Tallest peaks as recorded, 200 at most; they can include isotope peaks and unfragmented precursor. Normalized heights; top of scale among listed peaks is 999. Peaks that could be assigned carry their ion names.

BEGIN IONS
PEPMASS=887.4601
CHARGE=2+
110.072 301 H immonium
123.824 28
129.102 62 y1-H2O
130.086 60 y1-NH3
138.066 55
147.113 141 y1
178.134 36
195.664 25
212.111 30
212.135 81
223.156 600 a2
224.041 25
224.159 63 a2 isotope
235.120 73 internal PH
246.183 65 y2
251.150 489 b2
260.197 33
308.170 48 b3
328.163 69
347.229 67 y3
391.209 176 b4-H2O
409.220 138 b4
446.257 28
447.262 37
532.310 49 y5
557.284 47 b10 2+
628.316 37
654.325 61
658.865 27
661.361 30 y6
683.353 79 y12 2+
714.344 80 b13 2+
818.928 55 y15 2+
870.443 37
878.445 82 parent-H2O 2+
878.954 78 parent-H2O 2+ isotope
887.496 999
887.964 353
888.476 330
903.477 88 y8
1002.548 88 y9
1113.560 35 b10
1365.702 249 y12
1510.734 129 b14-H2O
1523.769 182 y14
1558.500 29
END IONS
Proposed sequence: HIGTPHEVLEEGQTVK (secure, 99%)
Modified residues: none; Formula: C77H124N22O26; Precursor mass error: -0.0 ppm; Explained intensity: 61%; Bond coverage: 11 of 15; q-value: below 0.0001; Source protein: Small ribosomal subunit protein bS1 homolog (ypfD, P38494); Protein's organism: Bacillus subtilis

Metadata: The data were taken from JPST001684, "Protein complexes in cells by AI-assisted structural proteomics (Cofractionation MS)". Sample origin: Bacillus subtilis subsp. subtilis str. 168. The sample: strain: 168. The peptides result from digestion with trypsin. Mass spectrometer: Q Exactive.